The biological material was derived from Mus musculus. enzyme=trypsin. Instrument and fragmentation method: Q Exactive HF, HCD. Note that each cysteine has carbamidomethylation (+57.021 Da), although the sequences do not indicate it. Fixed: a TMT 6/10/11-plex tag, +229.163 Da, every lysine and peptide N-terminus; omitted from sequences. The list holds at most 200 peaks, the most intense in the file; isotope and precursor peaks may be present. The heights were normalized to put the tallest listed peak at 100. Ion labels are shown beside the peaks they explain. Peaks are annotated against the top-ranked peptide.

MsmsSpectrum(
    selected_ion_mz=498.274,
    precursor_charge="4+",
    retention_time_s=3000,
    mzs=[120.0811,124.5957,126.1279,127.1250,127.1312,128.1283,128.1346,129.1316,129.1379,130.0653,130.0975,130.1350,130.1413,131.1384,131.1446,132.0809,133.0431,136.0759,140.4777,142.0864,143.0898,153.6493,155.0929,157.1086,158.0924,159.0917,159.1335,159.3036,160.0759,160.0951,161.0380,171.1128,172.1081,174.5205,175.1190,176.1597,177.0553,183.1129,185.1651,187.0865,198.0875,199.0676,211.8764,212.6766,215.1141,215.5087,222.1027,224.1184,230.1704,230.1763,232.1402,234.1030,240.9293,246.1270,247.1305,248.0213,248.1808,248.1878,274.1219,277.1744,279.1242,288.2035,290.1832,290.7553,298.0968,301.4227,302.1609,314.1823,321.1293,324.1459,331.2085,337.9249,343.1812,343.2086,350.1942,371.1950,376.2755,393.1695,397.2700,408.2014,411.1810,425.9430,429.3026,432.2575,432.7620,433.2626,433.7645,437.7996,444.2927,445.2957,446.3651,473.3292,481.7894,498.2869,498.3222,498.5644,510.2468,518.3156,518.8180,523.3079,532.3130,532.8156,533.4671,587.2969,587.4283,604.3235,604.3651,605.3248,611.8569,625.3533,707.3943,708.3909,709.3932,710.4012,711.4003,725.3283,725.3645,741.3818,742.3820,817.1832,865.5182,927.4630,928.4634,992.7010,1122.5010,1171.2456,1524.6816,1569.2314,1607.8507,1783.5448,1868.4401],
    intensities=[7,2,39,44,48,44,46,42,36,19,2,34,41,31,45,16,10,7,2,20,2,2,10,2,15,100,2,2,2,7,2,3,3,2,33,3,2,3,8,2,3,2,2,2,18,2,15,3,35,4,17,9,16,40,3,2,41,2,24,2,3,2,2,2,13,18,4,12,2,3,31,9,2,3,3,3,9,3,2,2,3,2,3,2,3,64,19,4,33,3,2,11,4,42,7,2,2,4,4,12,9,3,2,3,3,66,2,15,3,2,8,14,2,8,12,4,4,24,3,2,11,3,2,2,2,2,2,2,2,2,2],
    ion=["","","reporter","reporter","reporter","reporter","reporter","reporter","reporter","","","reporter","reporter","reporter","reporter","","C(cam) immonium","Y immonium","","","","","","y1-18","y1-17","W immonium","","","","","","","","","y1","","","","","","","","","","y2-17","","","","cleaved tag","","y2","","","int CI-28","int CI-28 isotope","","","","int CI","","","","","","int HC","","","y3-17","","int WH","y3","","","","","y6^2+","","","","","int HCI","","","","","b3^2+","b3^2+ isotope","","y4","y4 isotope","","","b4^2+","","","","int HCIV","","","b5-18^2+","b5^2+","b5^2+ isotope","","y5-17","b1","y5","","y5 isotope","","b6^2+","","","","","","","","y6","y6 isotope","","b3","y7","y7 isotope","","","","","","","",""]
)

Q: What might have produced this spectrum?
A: KYN(deam)PTWHCIVGR (confidence 0.95)